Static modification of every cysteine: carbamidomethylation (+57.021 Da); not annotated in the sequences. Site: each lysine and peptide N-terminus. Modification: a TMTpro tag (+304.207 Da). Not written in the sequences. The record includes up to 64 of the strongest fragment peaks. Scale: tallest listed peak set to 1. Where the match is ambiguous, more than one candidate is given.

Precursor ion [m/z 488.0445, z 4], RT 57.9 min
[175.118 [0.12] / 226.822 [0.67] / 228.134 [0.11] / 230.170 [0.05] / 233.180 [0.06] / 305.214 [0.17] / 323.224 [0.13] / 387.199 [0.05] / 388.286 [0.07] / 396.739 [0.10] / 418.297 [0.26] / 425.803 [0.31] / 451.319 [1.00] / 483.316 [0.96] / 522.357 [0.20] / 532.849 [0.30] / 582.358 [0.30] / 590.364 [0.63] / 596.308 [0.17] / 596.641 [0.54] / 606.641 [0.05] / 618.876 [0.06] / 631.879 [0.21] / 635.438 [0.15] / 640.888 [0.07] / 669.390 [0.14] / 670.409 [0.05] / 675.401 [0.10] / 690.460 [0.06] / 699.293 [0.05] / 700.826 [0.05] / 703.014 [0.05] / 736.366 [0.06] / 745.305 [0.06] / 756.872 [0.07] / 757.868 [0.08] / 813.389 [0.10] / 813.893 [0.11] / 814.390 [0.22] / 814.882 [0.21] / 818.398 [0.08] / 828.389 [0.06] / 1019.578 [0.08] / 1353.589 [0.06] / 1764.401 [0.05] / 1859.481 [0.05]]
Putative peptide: LKDVDTSMK, probability 99%
Modified residues: only the fixed ones
Intensity explained: 52%
Neutral mass: 1948.149 Da
Order taken from the database: none
Matched peaks: 451.319 y1, 483.316 b3(2+), 590.364 b5(2+), 425.803 b2(2+), 532.849 b4(2+), 582.358 y2, 418.297 b1, 631.879 b6-18(2+), 305.214 cleaved tag, 669.390 y3, 675.401 b7-18(2+), 640.888 b6(2+)

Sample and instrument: Digestion of the proteins employed trypsin. Instrument: Orbitrap Fusion Lumos.